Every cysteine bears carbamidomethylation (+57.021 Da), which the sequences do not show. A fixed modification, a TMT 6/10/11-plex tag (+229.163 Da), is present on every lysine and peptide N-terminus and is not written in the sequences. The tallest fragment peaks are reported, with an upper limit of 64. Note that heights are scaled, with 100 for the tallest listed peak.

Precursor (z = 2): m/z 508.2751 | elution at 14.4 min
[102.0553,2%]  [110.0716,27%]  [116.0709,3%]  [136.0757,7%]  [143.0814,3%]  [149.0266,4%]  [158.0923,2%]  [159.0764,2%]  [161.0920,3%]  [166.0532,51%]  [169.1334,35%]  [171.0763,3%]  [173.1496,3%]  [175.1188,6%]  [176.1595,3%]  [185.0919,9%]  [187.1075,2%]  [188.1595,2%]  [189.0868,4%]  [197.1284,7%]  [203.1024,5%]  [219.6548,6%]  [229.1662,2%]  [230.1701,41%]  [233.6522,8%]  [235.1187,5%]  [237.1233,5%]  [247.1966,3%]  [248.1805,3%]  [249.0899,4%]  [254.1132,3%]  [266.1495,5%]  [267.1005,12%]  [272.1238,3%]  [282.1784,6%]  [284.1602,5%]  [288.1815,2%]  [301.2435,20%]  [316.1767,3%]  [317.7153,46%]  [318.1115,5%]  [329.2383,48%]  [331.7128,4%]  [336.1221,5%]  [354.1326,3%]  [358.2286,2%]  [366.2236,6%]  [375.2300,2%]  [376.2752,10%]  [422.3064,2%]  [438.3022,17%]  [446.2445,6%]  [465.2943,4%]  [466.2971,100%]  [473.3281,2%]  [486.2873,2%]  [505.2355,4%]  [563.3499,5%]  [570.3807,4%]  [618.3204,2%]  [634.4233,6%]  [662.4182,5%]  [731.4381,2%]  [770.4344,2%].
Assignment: VHPVSTM(+15.99)
Estimated probability: 99%
PTMs: oxidation on M7
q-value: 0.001
What each peak is: 102.0553 [y1-CH4SO] | 110.0716 [imm. H] | 161.0920 [int(ST-CO)] | 166.0532 [y1] | 169.1334 [int(PV-CO)] | 171.0763 [int(ST-H2O)] | 187.1075 [int(VS)] | 189.0868 [int(ST)] | 197.1284 [int(PV)] | 203.1024 [y2-CH4SO] | 230.1701 [cleaved tag] | 235.1187 [int(HP)] | 249.0899 [y2-H2O] | 266.1495 [int(PVS-H2O)] | 267.1005 [y2] | 284.1602 [int(PVS)] | 301.2435 [a1] | 329.2383 [b1] | 331.7128 [b4 2+] | 336.1221 [y3-H2O] | 354.1326 [y3] | 366.2236 [b5-H2O 2+] | 375.2300 [b5 2+] | 438.3022 [a2] | 466.2971 [b2] | 563.3499 [b3] | 634.4233 [a4] | 662.4182 [b4] | 731.4381 [b5-H2O]

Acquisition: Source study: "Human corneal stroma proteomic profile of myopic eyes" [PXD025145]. Organism: Homo sapiens. Sample details: run type: fraction series; material: corneal stroma tissue (surgical lenticule); clinical group: myopia; tmt channels: low myopia (3 pools) and high myopia (3 pools); fraction: fraction 5. For digestion, trypsin was used. Run on Q Exactive, fragmented with HCD.